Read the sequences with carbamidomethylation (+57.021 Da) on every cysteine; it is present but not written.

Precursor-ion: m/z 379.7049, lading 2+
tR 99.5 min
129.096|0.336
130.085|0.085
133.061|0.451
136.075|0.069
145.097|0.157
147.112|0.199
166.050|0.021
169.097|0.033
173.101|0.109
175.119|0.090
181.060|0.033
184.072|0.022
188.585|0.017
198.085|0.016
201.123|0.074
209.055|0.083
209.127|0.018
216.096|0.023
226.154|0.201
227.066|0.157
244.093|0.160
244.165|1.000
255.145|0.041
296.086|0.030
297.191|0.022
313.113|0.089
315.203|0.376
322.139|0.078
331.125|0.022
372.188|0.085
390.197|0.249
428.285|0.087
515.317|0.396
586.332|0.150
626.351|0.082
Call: DQSIAPK (confidence 0.99)
PTMs: none
Formula: C32H55N9O12
Protein: Dolichyl-diphosphooligosaccharide--protein glycosyltransferase subunit 2 (RPN2, P04844)
Residues: 386-392
Measured neutral mass: 757.395 Da
Stretches of unproven order: D1-Q2
Identified fragments: y1 147.112, y2 244.165, y3 315.203, y4 428.285, y5 515.317, b2 244.093, b3 331.125, y1-NH3 130.085, y2-H2O 226.154, y3-H2O 297.191, y6-NH3 626.351, b2-NH3 227.066, b3-H2O 313.113, a2 216.096, int(AP) 169.097, int(SI) 201.123

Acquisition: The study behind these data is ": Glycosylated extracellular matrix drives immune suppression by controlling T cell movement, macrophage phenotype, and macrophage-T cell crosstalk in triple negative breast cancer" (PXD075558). This one is from Homo sapiens. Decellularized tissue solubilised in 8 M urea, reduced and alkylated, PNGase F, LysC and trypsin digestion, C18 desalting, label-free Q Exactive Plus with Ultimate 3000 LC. Proteins were digested with trypsin.